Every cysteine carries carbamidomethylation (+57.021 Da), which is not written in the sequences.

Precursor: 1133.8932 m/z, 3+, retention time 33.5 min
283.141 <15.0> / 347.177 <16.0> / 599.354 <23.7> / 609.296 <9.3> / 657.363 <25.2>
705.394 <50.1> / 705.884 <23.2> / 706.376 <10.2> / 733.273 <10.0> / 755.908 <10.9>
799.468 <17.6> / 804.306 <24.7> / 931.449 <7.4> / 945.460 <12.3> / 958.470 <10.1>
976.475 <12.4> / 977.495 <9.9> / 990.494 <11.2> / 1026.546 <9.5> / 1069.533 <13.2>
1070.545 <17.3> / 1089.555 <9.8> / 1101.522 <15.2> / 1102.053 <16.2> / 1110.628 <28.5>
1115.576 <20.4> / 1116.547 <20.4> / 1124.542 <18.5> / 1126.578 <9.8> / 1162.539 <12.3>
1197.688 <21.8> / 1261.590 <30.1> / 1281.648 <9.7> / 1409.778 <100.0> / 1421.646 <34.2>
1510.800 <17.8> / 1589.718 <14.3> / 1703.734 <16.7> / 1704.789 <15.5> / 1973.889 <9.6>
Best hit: AFQYVETHGEVCPANWTPDSPTIK[+14.0157]PSPAASK
Chance of being right: 0.40
Identified fragments: y7 (657.363) | y8 (799.468) | y12 (1197.688) | y12²⁺ (599.354) | y14 (1409.778) | y14²⁺ (705.394) | y15 (1510.800) | y15²⁺ (755.908) | b3 (347.177) | b5 (609.296) | b8 (976.475) | b10 (1162.539) | b11 (1261.590) | b12 (1421.646) | b14 (1589.718) | b15 (1703.734) | b17-NH3 (1973.889) | internal-PAN (283.141)

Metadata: Derived from Homo sapiens. The sample: material: kidney biopsy, formalin-fixed paraffin-embedded; clinical group: focal segmental glomerulosclerosis (children). Protease: trypsin. Acquisition details: instrument Q Exactive HF, fragmentation HCD.